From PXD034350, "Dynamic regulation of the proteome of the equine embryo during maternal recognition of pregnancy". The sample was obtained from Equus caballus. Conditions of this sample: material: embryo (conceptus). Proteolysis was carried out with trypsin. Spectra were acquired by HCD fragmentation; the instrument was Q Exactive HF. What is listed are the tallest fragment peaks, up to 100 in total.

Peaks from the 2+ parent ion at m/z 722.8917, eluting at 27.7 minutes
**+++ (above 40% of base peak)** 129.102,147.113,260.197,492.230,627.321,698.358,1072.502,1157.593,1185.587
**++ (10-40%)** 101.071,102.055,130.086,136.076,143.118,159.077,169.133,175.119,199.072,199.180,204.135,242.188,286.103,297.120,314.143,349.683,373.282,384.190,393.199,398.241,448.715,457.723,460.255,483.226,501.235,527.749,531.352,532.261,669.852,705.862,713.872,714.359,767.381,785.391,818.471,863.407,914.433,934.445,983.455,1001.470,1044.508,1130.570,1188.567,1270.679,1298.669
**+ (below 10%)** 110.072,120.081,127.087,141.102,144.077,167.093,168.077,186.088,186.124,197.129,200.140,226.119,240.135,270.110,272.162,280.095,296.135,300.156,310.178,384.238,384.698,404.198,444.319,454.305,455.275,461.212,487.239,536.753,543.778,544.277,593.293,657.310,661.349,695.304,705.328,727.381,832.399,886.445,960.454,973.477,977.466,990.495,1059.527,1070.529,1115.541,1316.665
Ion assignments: 147.113 (y1 +K); 260.197 (y2 +L); 373.282 (y3 +L); 444.319 (y4 +A); 531.352 (y5 +S); 818.471 (y8 +ASE); 384.238 (b3 +[Carbamidomethyl]-RAV); 455.275 (b4 +A); 627.321 (b6 +GD); 698.358 (b7 +A); 349.683 (b7 2+); 785.391 (b8 +S); 393.199 (b8 2+); 914.433 (b9 +E); 457.723 (b9 2+); 1001.470 (b10 +S); 501.235 (b10 2+); 1072.502 (b11 +A); 536.753 (b11 2+); 1185.587 (b12 +L); 593.293 (b12 2+); 1298.669 (b13 +L); 129.102 (y1-H2O); 130.086 (y1-NH3); 242.188 (y2-H2O); 973.477 (y10-NH3); 767.381 (b8-H2O); 384.190 (b8-H2O 2+); 448.715 (b9-H2O 2+); 983.455 (b10-H2O); 492.230 (b10-H2O 2+); 527.749 (b11-H2O 2+); 886.445 (a9); 1044.508 (a11); 1157.593 (a12); 1270.679 (a13); 159.077 (AS internal); 272.162 (SAL internal); 102.055 (imm. E)
Sequence: [Carbamidomethyl]-RAVAGDASESALLK 25% / RAVAGD[Carbamidomethyl]ASESALLK 5%
Same sequence; the site is what is uncertain.
Measured neutral mass: 1443.769 Da